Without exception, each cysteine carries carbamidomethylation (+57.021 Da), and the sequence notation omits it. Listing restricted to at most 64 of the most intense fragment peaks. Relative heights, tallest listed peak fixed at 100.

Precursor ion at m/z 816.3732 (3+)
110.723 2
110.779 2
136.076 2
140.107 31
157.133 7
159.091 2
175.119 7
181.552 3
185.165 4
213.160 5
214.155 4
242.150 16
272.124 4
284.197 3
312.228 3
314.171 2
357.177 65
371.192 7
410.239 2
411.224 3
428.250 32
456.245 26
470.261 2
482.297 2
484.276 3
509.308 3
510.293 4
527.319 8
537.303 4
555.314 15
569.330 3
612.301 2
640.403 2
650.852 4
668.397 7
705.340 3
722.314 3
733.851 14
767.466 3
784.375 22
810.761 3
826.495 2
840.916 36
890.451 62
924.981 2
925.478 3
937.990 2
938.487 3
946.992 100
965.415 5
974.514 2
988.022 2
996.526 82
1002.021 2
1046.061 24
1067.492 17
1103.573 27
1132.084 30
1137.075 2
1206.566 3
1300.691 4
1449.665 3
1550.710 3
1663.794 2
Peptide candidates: unidentified
Neutral mass: 2446.098 Da

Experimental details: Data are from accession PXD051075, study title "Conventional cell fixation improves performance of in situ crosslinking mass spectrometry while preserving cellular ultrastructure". The study's record names Escherichia coli and Homo sapiens. The proteins were cleaved with trypsin. MS instrument: Orbitrap Eclipse | fragmentation: HCD.